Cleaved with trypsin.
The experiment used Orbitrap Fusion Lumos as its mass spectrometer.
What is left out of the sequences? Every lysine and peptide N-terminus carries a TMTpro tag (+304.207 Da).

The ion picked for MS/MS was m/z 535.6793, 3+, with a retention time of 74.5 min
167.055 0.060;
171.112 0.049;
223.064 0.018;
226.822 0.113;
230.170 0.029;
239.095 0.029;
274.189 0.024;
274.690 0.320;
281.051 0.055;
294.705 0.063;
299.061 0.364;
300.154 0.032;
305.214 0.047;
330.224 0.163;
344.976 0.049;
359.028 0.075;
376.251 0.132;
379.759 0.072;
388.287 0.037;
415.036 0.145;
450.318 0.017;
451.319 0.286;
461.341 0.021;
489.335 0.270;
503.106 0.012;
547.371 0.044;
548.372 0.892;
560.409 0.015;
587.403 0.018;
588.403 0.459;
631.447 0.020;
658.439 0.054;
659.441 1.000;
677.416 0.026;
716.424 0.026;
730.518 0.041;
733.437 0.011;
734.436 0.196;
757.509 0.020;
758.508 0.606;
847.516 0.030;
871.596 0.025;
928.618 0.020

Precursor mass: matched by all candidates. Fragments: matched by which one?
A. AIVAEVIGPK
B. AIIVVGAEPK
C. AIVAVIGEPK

Choice C (AIVAVIGEPK).

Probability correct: 99%
Peak annotations: 659.441: b_4, 548.372: y_2, 758.508: b_5, 588.403: b_3, 274.690: y_2^2+, 451.319: y_1, 489.335: b_2, 734.436: y_4, 376.251: b_1, 171.112: internal-VA, 305.214: whole tag, 730.518: a_5, 300.154: internal-IGE, 847.516: y_5, 716.424: y_4-18, 677.416: y_3, 871.596: b_6, 461.341: a_2, 928.618: b_7, 631.447: a_4, 560.409: a_3